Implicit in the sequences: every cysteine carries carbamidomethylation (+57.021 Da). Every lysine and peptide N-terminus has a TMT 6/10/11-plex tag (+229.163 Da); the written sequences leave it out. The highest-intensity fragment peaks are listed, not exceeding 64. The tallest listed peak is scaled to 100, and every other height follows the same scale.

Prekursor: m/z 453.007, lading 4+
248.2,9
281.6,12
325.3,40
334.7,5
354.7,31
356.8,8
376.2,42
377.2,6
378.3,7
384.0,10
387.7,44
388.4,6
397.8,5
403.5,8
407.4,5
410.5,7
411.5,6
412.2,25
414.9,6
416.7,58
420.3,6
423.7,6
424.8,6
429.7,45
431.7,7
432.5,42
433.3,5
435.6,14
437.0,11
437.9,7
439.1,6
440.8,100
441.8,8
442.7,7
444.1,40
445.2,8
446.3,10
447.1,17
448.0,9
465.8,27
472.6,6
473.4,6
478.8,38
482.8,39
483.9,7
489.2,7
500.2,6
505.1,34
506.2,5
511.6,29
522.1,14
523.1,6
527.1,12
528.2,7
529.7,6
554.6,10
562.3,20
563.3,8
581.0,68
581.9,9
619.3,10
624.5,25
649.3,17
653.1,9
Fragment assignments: 376.2 (y1), 505.1 (y2), 562.3 (y3), 281.6 (y3^2+), 649.3 (y4), 325.3 (y4^2+), 482.8 (b8^2+), 581.0 (b10^2+), 624.5 (b11^2+), 653.1 (b12^2+), 377.2 (y1 isotope), 506.2 (y2 isotope), 563.3 (y3 isotope)
Candidate sequences:
1) SVHN(deam)GAPAPVSGEK (0.90)
Modifications: deamidation on N4; Formula: C73[13C]8H131N19[15N]2O25; Monoisotopic mass: 1807.9834 Da; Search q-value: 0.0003; Protein: Collagen alpha-3(VI) chain (COL6A3, P12111); Observed mass: 1807.999 Da; Residues whose order the peaks leave open: S1-A8, P9-V10

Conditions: This one is from Homo sapiens. Peptides were produced with trypsin as the protease. These are CID spectra acquired on Orbitrap Fusion Lumos. MS2 resolution: low (0.5 m/z tolerance).